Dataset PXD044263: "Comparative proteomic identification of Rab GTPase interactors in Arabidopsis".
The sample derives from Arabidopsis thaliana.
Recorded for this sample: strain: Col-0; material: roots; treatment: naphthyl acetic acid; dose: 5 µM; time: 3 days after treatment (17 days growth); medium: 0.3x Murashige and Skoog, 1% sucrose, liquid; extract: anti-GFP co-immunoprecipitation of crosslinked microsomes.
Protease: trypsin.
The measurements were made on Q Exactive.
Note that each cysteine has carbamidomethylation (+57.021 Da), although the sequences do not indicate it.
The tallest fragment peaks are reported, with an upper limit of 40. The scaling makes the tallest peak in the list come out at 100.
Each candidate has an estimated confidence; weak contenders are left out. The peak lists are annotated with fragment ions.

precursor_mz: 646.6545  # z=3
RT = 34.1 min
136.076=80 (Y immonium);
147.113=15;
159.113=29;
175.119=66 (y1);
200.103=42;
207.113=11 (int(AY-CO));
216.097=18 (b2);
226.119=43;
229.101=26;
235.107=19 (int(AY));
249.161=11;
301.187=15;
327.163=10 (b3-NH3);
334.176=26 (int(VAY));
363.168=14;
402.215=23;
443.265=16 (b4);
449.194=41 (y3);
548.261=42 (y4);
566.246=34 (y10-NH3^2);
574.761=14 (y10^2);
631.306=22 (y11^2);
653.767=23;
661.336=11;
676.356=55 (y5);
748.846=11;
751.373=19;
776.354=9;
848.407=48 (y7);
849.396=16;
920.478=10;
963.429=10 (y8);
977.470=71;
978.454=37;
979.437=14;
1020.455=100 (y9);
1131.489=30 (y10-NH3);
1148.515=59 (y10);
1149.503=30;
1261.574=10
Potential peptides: {"TNKVAYIQGDGDKVCNR": "99%"}
PTMs: only the fixed ones
Explained intensity: 59%
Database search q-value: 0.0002
Source protein: ALA-interacting subunit 3 (ALIS3, Q9SLK2)
Precursor neutral mass: 1936.942 Da
Residues whose order the peaks leave open: T1-N2, K3-V4, A5-Y6, G11-D12, C15-N16